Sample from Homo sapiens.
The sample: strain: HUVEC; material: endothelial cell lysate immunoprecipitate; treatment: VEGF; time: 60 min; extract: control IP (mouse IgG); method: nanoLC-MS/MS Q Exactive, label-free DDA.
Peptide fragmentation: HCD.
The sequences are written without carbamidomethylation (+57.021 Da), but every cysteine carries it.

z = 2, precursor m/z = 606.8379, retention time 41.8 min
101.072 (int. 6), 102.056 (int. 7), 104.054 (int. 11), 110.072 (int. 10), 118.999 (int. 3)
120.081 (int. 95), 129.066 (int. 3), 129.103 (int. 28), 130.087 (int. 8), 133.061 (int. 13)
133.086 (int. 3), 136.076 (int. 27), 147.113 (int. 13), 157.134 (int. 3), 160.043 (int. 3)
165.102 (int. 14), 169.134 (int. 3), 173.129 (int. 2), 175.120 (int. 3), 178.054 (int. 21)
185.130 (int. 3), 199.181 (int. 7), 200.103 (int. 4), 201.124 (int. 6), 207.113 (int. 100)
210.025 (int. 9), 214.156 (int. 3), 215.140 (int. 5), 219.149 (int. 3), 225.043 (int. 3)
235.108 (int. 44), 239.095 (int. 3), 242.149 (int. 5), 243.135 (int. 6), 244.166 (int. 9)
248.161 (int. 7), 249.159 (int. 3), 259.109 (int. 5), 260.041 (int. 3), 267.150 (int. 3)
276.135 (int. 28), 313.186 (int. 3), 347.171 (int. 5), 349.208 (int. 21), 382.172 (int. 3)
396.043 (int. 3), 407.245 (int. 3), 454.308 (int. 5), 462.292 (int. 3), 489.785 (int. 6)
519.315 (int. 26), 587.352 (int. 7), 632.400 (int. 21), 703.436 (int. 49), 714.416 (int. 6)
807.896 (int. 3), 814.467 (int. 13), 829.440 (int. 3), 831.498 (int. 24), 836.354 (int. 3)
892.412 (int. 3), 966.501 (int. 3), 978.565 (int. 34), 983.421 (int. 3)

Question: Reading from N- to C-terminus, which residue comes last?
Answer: Lysine, i.e. K.

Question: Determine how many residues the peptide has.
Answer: Peptide length = 11 residues.

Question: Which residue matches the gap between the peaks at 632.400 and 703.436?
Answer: The gap amounts to 71.036; the matching residue is alanine (A) at residue mass 71.037.

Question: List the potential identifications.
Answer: SFFQALGITTK (99%)

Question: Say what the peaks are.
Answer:
| m/z | ion |
|---|---|
| 207.113 | a_2 |
| 120.081 | immonium F |
| 703.436 | y_7 |
| 235.108 | b_2 |
| 978.565 | y_9 |
| 129.103 | y_1-18 |
| 276.135 | FQ internal |
| 519.315 | y_5 |
| 831.498 | y_8 |
| 632.400 | y_6 |
| 349.208 | y_3 |
| 147.113 | y_1 |
| 814.467 | y_8-17 |
| 130.087 | y_1-17 |
| 248.161 | y_2 |
| 101.072 | immonium Q |
| 489.785 | y_9^2 |
| 347.171 | FQA internal |
| 242.149 | ALG internal |
| 215.140 | IT internal |
| 200.103 | QA internal |
| 407.245 | y_8-18^2 |
| 157.134 | AL-28 internal |
| 313.186 | QAL internal |
| 185.130 | AL internal |
| 462.292 | y_4 |
| 382.172 | b_3 |

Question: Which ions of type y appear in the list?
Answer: y1, y2, y3, y4, y5, y6, y7, y8 and y9.

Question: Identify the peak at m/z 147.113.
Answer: m/z 147.113 = y_1; the last residue (K), charge 1+.